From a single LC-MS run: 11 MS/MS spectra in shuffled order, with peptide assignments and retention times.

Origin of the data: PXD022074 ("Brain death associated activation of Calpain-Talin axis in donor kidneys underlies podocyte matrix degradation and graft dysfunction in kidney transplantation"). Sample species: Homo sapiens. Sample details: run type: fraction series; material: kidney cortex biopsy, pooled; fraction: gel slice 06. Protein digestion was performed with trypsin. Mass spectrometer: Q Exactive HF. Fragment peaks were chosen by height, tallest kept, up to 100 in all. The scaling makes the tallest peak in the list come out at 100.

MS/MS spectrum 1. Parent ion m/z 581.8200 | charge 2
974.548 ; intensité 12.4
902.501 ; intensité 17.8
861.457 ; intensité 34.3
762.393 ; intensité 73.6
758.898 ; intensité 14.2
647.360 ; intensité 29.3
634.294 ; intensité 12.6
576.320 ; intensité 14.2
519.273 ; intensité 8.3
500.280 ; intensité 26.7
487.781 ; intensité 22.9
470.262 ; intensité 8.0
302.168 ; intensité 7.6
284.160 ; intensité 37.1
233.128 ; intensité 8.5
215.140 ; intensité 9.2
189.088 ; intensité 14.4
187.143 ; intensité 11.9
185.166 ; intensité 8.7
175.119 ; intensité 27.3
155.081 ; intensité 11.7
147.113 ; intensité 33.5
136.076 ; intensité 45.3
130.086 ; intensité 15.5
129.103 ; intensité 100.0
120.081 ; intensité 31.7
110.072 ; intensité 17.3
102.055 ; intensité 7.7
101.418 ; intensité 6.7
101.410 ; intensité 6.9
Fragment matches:
mz,ion
129.103,y1-H2O
130.086,y1-NH3
147.113,y1
187.143,internal TL-CO
189.088,b2
215.140,internal TL
284.160,b3-H2O
302.168,b3
487.781,y8²⁺
576.320,y4
647.360,y5
762.393,y6
861.457,y7
974.548,y8
Leading candidate: STLVDALC(cam)RK [90%]
Recorded at 38.3 min

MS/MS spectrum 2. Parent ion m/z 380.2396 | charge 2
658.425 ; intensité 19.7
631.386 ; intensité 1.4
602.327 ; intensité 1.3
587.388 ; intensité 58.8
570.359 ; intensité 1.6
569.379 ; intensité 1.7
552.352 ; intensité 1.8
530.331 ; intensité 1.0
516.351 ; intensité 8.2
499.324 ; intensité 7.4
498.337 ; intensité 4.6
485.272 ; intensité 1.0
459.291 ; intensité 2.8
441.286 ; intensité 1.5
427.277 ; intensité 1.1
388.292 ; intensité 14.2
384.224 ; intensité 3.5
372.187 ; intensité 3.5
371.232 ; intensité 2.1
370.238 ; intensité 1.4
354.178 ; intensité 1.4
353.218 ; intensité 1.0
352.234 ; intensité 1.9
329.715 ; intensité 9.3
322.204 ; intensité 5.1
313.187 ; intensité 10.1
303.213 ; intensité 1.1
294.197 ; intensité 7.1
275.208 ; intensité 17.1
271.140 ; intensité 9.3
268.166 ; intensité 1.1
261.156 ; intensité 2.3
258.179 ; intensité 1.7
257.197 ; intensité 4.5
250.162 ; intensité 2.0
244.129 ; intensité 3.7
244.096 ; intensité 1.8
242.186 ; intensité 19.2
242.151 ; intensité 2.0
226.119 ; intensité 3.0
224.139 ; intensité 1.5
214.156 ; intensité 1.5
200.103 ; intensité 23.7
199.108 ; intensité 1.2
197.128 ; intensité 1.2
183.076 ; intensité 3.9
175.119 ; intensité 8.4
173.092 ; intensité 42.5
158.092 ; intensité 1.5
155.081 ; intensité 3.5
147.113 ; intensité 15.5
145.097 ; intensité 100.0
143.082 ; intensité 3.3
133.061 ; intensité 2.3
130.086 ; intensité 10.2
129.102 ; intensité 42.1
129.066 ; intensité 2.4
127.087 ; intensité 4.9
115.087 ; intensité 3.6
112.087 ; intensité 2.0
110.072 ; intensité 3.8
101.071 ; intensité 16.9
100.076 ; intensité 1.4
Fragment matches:
mz,ion
101.071,Q immonium
115.087,internal AA-CO
129.102,y1-H2O
130.086,y1-NH3
143.082,internal AA
145.097,a2
147.113,y1
155.081,b2-H2O
173.092,b2
200.103,internal AQ
214.156,internal QL-CO
226.119,b3-H2O
242.151,internal QL
242.186,internal LK
244.129,b3
257.197,y2-H2O
258.179,y2-NH3
271.140,internal AAQ
275.208,y2
294.197,y5²⁺
313.187,internal AQL
329.715,y6²⁺
354.178,b4-H2O
371.232,parent-H2O²⁺
372.187,b4
384.224,internal AAQL
388.292,y3
485.272,b5
498.337,y4-H2O
499.324,y4-NH3
516.351,y4
570.359,y5-NH3
587.388,y5
658.425,y6
Leading candidate: TAAQLKK [99%]
Recorded at 19.0 min

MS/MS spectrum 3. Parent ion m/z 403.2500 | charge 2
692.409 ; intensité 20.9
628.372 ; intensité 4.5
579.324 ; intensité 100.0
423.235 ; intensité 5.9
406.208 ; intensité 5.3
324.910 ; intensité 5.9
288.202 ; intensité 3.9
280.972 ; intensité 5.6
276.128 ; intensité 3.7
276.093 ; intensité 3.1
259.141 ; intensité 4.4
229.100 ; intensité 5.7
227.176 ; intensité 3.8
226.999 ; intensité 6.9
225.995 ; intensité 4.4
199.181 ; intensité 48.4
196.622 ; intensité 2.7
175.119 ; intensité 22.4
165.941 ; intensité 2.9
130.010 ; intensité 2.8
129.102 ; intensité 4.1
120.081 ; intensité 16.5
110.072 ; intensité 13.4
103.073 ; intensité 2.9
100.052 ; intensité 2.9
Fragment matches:
mz,ion
120.081,F immonium
175.119,y1
199.181,a2
227.176,b2
259.141,y2-NH3
406.208,y3-NH3
423.235,y3
579.324,y5
692.409,y6
Leading candidate: IIGVFTR [90%]
Recorded at 43.6 min

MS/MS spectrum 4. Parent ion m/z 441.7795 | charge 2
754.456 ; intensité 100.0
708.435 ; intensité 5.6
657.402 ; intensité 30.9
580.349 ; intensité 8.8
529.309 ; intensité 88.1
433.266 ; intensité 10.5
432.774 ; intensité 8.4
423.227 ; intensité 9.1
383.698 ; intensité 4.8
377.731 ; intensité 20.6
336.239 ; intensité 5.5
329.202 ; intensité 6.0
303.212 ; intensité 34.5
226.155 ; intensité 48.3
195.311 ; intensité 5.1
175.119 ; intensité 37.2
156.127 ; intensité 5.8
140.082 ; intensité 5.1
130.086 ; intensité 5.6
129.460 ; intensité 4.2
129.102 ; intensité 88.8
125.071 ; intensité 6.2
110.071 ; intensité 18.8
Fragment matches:
mz,ion
175.119,y1
226.155,b2
303.212,y2
329.202,y5²⁺
336.239,b3-H2O
377.731,y6²⁺
432.774,parent-H2O²⁺
433.266,parent-NH3²⁺
529.309,y4
580.349,b5
657.402,y5
708.435,b6
754.456,y6
Leading candidate: KPKPEKR [99%]
Recorded at 17.3 min

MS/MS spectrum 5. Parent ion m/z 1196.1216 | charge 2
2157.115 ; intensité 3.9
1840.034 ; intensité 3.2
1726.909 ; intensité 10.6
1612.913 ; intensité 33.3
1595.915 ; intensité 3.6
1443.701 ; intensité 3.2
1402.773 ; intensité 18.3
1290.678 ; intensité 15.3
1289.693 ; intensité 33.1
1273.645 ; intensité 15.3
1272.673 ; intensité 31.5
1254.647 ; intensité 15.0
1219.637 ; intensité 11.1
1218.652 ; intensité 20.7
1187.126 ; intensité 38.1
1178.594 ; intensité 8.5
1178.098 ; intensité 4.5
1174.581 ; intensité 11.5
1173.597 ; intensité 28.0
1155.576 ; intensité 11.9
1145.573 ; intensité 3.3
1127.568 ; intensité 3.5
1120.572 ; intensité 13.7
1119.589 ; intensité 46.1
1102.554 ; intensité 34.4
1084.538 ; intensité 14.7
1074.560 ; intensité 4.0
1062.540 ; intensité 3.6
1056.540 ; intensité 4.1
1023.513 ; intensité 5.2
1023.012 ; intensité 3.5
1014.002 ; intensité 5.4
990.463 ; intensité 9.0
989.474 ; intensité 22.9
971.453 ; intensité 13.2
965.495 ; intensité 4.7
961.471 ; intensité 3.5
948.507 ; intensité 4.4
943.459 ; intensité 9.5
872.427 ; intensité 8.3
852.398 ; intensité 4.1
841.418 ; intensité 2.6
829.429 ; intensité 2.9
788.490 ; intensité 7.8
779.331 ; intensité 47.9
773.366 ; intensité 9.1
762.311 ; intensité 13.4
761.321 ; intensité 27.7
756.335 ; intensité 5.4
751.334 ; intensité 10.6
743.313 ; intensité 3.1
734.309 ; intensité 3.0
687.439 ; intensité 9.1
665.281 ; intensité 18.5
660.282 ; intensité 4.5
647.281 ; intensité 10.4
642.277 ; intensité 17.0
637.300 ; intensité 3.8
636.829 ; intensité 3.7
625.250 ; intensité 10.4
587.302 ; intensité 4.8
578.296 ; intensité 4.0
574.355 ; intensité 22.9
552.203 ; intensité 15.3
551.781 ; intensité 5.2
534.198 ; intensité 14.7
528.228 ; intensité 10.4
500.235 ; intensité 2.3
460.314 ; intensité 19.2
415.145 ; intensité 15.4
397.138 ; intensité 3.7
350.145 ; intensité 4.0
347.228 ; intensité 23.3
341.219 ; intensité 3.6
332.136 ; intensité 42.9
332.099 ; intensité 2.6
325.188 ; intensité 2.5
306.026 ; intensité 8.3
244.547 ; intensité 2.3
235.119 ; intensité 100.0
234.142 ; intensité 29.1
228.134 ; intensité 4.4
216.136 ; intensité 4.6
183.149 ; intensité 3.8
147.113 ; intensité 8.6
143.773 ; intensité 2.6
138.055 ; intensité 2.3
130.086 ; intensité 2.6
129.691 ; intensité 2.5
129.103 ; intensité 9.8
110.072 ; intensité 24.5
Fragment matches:
mz,ion
110.072,H immonium
129.103,y1-H2O
130.086,y1-NH3
147.113,y1
216.136,y2-H2O
228.134,internal LN
234.142,y2
235.119,b2
325.188,internal LNP
332.136,b3-H2O
341.219,internal LNL
347.228,y3
350.145,b3
415.145,internal PDSD
460.314,y4
528.228,internal PDSDL
534.198,b5-H2O
552.203,b5
574.355,y5
578.296,b11-H2O²⁺
587.302,b11²⁺
636.829,b12²⁺
642.277,internal PDSDLN
647.281,b6-H2O
665.281,b6
687.439,y6
751.334,a7
761.321,b7-H2O
762.311,b7-NH3
779.331,b7
788.490,y7
948.507,y8
961.471,a9
971.453,b9-H2O
989.474,b9
1014.002,b19-H2O²⁺
1023.012,b19²⁺
1023.513,b19²⁺ 13C
1074.560,a10
1084.538,b10-H2O
1102.554,b10
1119.589,y10
1155.576,b11-H2O
1173.597,b11
1187.126,parent-H2O²⁺
1218.652,y11
1254.647,b12-H2O
1272.673,b12
1289.693,y12
1402.773,y13
1443.701,b14
1612.913,y15
1840.034,y17
2157.115,y20
Leading candidate: HPDSDLNPILAVGNC(cam)TLNLLSK [99%]
Recorded at 71.8 min

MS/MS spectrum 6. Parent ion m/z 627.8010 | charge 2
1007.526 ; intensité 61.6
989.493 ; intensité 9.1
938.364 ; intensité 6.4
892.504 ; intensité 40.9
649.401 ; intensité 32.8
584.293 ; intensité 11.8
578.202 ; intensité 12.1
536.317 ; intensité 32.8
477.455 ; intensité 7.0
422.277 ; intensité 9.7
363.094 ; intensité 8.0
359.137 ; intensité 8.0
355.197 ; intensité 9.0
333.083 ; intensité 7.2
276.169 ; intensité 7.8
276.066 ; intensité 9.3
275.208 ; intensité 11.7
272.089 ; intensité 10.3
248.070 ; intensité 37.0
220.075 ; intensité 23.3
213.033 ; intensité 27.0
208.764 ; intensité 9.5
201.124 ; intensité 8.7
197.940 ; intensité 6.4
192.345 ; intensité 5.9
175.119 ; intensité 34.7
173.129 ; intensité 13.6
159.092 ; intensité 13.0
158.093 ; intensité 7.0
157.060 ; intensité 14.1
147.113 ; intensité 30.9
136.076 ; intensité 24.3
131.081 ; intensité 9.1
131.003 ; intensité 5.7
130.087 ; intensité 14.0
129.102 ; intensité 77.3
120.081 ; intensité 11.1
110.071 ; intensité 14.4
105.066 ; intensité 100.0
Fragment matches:
mz,ion
120.081,F immonium
129.102,y1-H2O
130.087,y1-NH3
147.113,y1
159.092,W immonium
220.075,a2
248.070,b2
275.208,y2
276.066,internal C(cam)D
276.169,internal FK
359.137,internal DGW
363.094,b3
422.277,y3
536.317,y4
584.293,y9²⁺
649.401,y5
892.504,y7
1007.526,y8
Leading candidate: SC(cam)DGWLNFKK [99%]
Recorded at 41.5 min

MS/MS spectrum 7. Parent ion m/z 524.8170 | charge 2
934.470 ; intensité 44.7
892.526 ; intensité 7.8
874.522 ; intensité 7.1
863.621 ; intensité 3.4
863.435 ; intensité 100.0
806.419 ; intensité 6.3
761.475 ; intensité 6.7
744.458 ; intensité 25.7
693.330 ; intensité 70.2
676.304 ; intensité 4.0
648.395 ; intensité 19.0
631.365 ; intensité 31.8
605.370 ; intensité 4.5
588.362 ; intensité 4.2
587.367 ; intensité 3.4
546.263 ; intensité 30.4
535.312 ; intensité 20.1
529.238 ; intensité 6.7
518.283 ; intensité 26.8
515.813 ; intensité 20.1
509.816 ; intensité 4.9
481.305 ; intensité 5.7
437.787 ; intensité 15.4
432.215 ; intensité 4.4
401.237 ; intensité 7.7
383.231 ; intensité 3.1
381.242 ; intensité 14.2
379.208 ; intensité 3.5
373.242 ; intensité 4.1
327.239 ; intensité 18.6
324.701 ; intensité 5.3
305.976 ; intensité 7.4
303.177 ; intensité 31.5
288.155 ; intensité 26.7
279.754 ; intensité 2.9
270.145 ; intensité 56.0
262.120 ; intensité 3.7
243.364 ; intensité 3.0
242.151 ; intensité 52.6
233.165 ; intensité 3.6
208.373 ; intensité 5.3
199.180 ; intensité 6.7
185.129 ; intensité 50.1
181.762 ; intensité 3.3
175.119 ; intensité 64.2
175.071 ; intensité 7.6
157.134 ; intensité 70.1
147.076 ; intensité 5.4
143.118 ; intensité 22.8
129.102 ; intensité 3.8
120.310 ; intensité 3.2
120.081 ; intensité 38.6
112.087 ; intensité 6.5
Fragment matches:
mz,ion
112.087,R-NH3 immonium
120.081,F immonium
147.076,a2
175.071,b2
175.119,y1
270.145,b3-H2O
288.155,b3
324.701,y5²⁺
373.242,a4
381.242,y6²⁺
383.231,b4-H2O
401.237,b4
437.787,y7²⁺
481.305,y8²⁺
515.813,parent-H2O²⁺
518.283,y4-NH3
535.312,y4
631.365,y5-NH3
648.395,y5
744.458,y6-NH3
761.475,y6
874.522,b8
Leading candidate: SSLLLGFRR [99%]
Recorded at 42.8 min

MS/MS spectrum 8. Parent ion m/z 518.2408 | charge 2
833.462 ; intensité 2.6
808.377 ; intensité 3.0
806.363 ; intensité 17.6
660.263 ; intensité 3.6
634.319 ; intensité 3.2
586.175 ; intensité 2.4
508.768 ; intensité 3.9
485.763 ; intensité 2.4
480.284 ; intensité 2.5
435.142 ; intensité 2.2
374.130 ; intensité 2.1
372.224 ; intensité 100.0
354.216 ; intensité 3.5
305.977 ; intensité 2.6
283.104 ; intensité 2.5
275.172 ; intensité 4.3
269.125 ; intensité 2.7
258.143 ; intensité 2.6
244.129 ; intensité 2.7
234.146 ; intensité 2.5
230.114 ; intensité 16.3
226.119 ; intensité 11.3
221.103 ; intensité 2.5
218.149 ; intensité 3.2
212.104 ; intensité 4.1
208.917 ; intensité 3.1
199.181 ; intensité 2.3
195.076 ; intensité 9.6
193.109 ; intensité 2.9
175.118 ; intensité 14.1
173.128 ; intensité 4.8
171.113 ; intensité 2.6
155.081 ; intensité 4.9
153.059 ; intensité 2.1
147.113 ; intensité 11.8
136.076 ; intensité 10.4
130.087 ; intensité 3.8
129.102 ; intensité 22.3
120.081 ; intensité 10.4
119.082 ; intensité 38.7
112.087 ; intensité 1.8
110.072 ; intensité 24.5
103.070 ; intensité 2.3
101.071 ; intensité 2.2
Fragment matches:
mz,ion
101.071,Q immonium
120.081,F immonium
129.102,y1-H2O
130.087,y1-NH3
147.113,y1
155.081,internal PG
212.104,b2-H2O
218.149,y2
226.119,internal PGA
230.114,b2
244.129,y5²⁺
258.143,y3-NH3
269.125,b3-H2O
275.172,y3
354.216,y4-H2O
372.224,y4
634.319,y6
806.363,y8
Leading candidate: TQGDFDPGAK [99%]
Recorded at 27.0 min

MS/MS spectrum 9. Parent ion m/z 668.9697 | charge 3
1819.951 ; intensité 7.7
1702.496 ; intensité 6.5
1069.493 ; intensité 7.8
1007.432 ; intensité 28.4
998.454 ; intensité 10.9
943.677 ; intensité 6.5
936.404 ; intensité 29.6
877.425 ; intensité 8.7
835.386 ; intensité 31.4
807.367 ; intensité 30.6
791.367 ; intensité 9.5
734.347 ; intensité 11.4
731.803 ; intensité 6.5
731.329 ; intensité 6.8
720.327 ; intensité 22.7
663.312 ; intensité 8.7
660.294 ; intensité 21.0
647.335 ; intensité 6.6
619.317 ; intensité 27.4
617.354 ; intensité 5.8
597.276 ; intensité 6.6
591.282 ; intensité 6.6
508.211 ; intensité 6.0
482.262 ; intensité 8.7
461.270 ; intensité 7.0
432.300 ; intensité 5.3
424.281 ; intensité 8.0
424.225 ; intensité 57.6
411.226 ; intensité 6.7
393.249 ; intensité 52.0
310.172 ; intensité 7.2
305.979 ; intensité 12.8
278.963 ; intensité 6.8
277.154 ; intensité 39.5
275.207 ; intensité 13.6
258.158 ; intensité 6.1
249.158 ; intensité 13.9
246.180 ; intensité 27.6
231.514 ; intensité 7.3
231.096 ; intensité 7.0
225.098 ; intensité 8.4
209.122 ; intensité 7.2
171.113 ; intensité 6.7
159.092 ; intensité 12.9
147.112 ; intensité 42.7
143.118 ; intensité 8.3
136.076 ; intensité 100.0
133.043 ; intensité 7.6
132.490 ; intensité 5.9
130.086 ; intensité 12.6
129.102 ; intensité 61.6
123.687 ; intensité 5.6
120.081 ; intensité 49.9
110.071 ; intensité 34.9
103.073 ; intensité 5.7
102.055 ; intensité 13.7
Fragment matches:
mz,ion
102.055,E immonium
110.071,H immonium
120.081,F immonium
129.102,y1-H2O
130.086,y1-NH3
136.076,Y immonium
147.112,y1
310.172,y2
411.226,y3
482.262,y4
619.317,y5
660.294,b6
734.347,y6
807.367,b7
835.386,y7
936.404,b8
998.454,y8
1007.432,b9
1069.493,y9
Leading candidate: TDSREAFEAYTDHATYK [99%]
Recorded at 38.0 min

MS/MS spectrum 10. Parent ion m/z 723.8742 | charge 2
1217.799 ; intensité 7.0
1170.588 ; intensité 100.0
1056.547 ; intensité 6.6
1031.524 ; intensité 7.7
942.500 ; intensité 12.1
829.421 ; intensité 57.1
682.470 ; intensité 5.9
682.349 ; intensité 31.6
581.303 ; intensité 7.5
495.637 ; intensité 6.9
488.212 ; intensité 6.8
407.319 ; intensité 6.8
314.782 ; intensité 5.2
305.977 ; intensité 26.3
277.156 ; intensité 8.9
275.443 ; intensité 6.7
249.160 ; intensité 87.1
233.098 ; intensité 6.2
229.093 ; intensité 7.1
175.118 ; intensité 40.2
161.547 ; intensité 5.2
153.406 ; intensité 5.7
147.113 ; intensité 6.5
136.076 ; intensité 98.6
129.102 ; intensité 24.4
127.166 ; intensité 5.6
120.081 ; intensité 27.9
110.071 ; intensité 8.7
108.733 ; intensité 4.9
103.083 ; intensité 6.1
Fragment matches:
mz,ion
120.081,F immonium
136.076,Y immonium
175.118,y1
229.093,internal GGN
249.160,a2
277.156,b2
488.212,b5-NH3
581.303,y5
682.349,y6
829.421,y7
942.500,y8
1056.547,y9
1170.588,y11
Leading candidate: YIGGNLFTSAFTR [99%]
Recorded at 61.0 min

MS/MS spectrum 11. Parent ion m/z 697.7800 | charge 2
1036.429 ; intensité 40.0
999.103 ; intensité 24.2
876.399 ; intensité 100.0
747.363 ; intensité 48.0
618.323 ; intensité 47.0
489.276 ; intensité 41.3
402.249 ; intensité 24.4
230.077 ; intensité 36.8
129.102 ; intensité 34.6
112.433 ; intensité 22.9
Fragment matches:
mz,ion
230.077,b2
402.249,y4
489.276,y5
618.323,y6
747.363,y7
876.399,y8
1036.429,y9
Leading candidate: DNEC(cam)EEESGGIR [99%]
Recorded at 26.9 min